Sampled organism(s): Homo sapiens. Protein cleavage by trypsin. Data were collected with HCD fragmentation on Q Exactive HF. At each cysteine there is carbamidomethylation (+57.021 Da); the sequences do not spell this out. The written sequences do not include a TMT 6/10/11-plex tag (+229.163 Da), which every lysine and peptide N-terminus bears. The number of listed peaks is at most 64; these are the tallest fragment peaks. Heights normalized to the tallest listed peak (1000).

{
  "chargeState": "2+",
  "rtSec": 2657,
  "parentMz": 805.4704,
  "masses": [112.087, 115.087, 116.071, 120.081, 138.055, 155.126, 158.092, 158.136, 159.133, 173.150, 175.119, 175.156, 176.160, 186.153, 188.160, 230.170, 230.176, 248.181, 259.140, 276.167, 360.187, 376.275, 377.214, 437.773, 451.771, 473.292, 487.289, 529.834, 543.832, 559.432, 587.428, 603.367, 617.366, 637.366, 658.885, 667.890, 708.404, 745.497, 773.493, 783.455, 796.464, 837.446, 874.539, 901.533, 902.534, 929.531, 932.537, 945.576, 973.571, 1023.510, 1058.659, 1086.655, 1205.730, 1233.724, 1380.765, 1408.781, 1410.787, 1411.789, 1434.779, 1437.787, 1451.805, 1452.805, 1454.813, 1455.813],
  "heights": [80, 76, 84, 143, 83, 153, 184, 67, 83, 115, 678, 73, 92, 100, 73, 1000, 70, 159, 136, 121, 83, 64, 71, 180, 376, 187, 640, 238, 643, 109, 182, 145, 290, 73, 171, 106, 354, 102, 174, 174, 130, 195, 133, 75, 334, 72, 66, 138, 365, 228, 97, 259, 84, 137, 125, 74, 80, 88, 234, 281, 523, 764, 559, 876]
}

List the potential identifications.
KGEEALFTTR (0.99)

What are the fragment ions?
{"tag ion": 230.170, "y1": 175.119, "b6(2+)": 543.832, "b5(2+)": 487.289, "b5": 973.571, "y6": 708.404, "b4": 902.534, "b7(2+)": 617.366, "b6": 1086.655, "y9": 1023.510, "y7": 837.446, "y1-17": 158.092, "b1": 587.428, "b3": 773.493, "b8-18(2+)": 658.885, "immonium F": 120.081, "a5": 945.576, "b7": 1233.724, "y2-17": 259.140, "a4": 874.539, "parent-18(2+)": 796.464, "y2": 276.167, "a1": 559.432, "b8(2+)": 667.890, "a3": 745.497, "a6": 1058.659, "a7": 1205.730, "y3-17": 360.187, "immonium R-17": 112.087, "y5": 637.366, "y3": 377.214}

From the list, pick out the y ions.
y1, y2, y3, y5, y6, y7 and y9.

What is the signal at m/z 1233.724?
m/z 1233.724 is due to b7, that is, the first 7 residues (KGEEALF), charge 1+.

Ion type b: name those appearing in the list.
b1, b3, b4, b5, b6, b7 and b8.

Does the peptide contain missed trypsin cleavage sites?
Count: 1. Location: after K1.